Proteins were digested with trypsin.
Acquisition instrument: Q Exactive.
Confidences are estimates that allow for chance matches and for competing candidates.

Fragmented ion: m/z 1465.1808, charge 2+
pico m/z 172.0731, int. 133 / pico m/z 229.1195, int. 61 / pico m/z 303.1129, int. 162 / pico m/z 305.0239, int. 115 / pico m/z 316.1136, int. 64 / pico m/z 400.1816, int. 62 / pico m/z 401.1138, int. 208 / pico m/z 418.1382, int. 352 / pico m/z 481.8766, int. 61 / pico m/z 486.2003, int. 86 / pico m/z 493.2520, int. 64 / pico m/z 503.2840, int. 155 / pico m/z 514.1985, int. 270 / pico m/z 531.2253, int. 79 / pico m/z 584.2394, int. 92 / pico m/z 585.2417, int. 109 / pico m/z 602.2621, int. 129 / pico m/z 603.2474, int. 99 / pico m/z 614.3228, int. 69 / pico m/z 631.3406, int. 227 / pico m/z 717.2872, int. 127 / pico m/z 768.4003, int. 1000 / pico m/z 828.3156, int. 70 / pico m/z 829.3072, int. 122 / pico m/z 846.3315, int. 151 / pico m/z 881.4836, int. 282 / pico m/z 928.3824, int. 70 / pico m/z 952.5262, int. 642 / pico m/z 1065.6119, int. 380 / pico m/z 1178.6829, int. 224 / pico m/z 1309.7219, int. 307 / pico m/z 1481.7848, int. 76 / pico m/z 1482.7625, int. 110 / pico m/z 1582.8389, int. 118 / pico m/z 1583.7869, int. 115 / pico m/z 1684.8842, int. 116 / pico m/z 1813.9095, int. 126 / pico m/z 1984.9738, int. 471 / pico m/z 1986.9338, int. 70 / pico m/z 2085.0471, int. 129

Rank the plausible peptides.
NGMDLADEVGDETTGDMLLAIHQNIEK
Confidence: 0.99

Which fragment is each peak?
b2 at 172.0731, int(DL) at 229.1195, b3 at 303.1129, int(ADE) at 316.1136, b4-NH3 at 401.1138, b4 at 418.1382, int(IHQN) at 493.2520, y4 at 503.2840, b5-NH3 at 514.1985, b5 at 531.2253, b6-NH3 at 585.2417, b6 at 602.2621, y5-NH3 at 614.3228, y5 at 631.3406, b7 at 717.2872, y6 at 768.4003, b8-H2O at 828.3156, b8-NH3 at 829.3072, b8 at 846.3315, y7 at 881.4836, b9-NH3 at 928.3824, y8 at 952.5262, y9 at 1065.6119, y10 at 1178.6829, y11 at 1309.7219, y13 at 1481.7848, y14 at 1582.8389, y18 at 1984.9738